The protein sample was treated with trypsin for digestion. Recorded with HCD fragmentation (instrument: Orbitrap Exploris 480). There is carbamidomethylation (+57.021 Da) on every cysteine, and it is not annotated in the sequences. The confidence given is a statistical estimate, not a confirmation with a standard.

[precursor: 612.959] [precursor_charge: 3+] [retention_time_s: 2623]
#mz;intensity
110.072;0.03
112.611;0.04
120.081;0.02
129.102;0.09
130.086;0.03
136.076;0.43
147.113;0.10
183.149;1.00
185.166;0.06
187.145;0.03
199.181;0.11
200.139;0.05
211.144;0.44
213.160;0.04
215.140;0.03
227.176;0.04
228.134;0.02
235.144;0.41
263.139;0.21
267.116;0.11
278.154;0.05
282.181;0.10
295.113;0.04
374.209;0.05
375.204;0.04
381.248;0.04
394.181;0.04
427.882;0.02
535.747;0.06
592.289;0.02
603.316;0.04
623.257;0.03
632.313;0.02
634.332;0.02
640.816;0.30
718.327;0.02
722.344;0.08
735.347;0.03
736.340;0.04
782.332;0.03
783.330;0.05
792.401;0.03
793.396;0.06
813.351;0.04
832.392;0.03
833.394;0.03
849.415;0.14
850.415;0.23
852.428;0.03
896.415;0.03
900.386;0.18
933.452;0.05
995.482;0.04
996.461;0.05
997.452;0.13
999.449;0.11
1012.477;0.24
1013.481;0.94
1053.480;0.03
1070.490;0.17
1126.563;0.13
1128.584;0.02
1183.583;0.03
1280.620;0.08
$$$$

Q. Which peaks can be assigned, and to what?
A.
immonium H	110.072
y1-18	129.102
y1-17	130.086
immonium Y	136.076
y1	147.113
a2	235.144
b2	263.139
int. PIA	282.181
int. YPI	374.209
y3	375.204
int. PIAV	381.248
b3	394.181
y10^2+	535.747
y11^2+	592.289
y12^2+	640.816
y13^2+	722.344
y7	813.351
y8	900.386
y9	999.449
y10	1070.490
y11	1183.583
y12	1280.620

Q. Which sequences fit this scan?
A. YVMYPIAVSGDHENNK
Est. probability: 0.99

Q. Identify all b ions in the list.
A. b2 and b3.

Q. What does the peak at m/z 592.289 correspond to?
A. m/z 592.289 = y11^2+; the last 11 residues (IAVSGDHENNK), charge 2+.